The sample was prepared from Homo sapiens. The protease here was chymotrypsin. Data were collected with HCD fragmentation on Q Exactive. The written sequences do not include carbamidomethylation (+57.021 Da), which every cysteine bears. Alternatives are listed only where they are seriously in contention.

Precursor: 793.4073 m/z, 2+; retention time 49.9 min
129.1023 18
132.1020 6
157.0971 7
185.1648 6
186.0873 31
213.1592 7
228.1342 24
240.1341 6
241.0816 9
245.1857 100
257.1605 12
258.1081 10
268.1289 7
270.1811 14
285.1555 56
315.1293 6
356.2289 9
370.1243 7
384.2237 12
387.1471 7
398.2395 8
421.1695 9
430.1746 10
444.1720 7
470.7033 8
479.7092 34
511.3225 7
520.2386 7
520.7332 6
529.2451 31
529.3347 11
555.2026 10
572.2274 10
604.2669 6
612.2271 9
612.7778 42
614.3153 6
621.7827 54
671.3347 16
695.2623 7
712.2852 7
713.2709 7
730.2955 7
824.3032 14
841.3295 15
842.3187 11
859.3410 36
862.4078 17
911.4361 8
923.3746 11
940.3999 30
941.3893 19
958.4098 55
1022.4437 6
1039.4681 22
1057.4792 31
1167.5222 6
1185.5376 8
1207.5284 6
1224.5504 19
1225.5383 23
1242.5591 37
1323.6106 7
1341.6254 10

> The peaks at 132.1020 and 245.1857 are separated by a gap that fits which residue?
Gap 113.0837: leucine or isoleucine (L/I), residue mass 113.0841.

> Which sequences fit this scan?
QEEGQGTEVVQGVLL - 0.99

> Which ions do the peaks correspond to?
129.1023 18 internal GV-CO
132.1020 6 y1
157.0971 7 internal GV
185.1648 6 internal VL-CO
186.0873 31 internal GQ
213.1592 7 internal VL
228.1342 24 internal VQ
240.1341 6 n/a
241.0816 9 b2-NH3
245.1857 100 y2
257.1605 12 n/a
258.1081 10 b2
268.1289 7 n/a
270.1811 14 internal GVL
285.1555 56 internal VQG
315.1293 6 internal EGQ
356.2289 9 n/a
370.1243 7 b3-NH3
384.2237 12 internal VVQG
387.1471 7 b3
398.2395 8 internal QGVL
421.1695 9 n/a
430.1746 10 n/a
444.1720 7 b4
470.7033 8 n/a
479.7092 34 n/a
511.3225 7 n/a
520.2386 7 n/a
520.7332 6 n/a
529.2451 31 n/a
529.3347 11 y5
555.2026 10 b5-NH3
572.2274 10 b5
604.2669 6 n/a
612.2271 9 b6-NH3
612.7778 42 n/a
614.3153 6 n/a
621.7827 54 n/a
671.3347 16 n/a
695.2623 7 n/a
712.2852 7 b7-H2O
713.2709 7 b7-NH3
730.2955 7 b7
824.3032 14 n/a
841.3295 15 b8-H2O
842.3187 11 b8-NH3
859.3410 36 b8
862.4078 17 n/a
911.4361 8 n/a
923.3746 11 n/a
940.3999 30 b9-H2O
941.3893 19 b9-NH3
958.4098 55 b9
1022.4437 6 n/a
1039.4681 22 b10-H2O
1057.4792 31 b10
1167.5222 6 b11-H2O
1185.5376 8 b11
1207.5284 6 n/a
1224.5504 19 b12-H2O
1225.5383 23 b12-NH3
1242.5591 37 b12
1323.6106 7 b13-H2O
1341.6254 10 b13

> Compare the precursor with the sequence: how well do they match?
Calculated m/z 793.4070 implies an error of +0.3 ppm.

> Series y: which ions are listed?
y1, y2 and y5.

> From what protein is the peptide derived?
Eukaryotic translation initiation factor 3 subunit H (EIF3H, O15372), residues 54 to 68.